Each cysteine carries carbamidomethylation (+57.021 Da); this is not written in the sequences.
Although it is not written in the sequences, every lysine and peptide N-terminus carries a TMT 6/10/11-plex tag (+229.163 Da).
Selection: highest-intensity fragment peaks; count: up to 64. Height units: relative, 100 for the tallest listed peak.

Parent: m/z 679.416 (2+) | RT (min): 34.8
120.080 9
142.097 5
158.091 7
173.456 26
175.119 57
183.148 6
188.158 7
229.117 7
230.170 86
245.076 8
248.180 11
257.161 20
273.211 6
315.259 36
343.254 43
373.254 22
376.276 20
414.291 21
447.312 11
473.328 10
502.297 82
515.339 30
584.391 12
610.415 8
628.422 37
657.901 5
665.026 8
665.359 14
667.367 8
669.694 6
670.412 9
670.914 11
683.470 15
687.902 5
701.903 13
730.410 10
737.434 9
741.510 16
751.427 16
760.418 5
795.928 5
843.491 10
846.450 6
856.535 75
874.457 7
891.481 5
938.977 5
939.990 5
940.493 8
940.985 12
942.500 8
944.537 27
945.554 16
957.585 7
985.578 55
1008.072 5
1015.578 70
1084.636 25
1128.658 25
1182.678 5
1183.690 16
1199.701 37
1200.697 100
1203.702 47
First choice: IATIIDEVVR (firm)
PTMs: only the fixed ones
Elemental formula: C58[13C]4H109N14[15N]O18
Bonds covered: 9 of 9
Neutral mass: 1356.817 Da
Order taken from the database: none
Peak assignments: {"y1": 175.12, "y3": 373.25, "y4": 502.30, "y6": 730.41, "y7": 843.49, "y8": 944.54, "y9": 1015.58, "b1": 343.25, "b2": 414.29, "b3": 515.34, "b4": 628.42, "b5": 741.51, "b6": 856.54, "b7": 985.58, "b8": 1084.64, "y1-NH3": 158.09, "y2-NH3": 257.16, "b4-H2O": 610.42, "a1": 315.26, "a7": 957.59, "precursor-H2O 2+": 670.41, "ID internal": 229.12, "DE internal": 245.08, "cleaved tag": 230.17, "precursor-H2O 2+ isotope": 670.91}

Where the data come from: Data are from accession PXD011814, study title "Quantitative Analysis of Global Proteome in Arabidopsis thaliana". Source organism: Arabidopsis thaliana. The sample: material: seedling. Cleaved with trypsin. Fragmentation: HCD; instrument: Q Exactive.